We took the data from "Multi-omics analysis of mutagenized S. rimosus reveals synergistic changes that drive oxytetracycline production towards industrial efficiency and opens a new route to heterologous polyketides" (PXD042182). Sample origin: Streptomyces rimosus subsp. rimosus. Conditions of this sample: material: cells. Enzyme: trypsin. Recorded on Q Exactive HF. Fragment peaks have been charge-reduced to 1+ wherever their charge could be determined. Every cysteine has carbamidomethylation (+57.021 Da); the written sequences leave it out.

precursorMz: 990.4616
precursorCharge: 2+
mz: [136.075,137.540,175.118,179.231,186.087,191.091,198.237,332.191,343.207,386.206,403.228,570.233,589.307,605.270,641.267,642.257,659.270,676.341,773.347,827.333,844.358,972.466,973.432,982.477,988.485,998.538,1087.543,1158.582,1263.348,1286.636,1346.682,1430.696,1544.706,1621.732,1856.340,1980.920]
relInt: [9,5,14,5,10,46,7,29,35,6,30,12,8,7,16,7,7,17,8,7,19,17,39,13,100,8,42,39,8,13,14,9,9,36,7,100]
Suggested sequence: YAGGSGGGSGAAVGSQGSSAAPAR
Reliability: 0.90
Mods: none
Theoretical neutral mass: 1978.9093 Da
Share of listed intensity explained: 23%
Backbone bonds with an ion: 6 of 23
Organism: Streptomyces rimosus
Measured neutral mass: 1978.909 Da
What each peak is: 175.118 [y1], 343.207 [y3], 1087.543 [y12], 1158.582 [y13], 1286.636 [y15], 1430.696 [y17], 186.087 [AGG internal], 136.075 [Imm-Y]